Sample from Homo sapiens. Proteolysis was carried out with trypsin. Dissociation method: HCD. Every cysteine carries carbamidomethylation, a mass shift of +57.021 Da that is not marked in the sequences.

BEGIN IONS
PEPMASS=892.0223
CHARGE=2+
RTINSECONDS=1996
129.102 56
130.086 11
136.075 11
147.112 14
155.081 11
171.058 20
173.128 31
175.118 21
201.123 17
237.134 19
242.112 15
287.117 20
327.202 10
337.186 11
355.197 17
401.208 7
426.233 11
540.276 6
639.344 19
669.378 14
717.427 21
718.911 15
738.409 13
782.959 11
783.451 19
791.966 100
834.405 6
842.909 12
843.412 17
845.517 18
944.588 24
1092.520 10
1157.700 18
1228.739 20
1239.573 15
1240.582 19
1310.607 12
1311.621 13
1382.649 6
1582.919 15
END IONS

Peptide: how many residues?
Number of residues: 17.

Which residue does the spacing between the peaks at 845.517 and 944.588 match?
gap=99.071; residue=valine (V); residue mass=99.068

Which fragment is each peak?
147.112: y1 | 717.427: y6 | 845.517: y7 | 944.588: y8 | 1157.700: y10 | 1228.739: y11 | 1582.919: y15 | 791.966: y15++ | 201.123: b2 | 355.197: b4 | 129.102: y1-H2O | 130.086: y1-NH3 | 782.959: y15-H2O++ | 783.451: y15-NH3++ | 337.186: b4-H2O | 173.128: a2 | 327.202: a4 | 155.081: internal PG | 242.112: internal PGS | 426.233: internal PGSLA | 540.276: internal PGSLAN

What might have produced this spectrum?
1. SLPGSLANVVKSQKQVK 99%

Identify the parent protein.
Multimerin-1 (MMRN1, Q13201), residues 989 to 1005.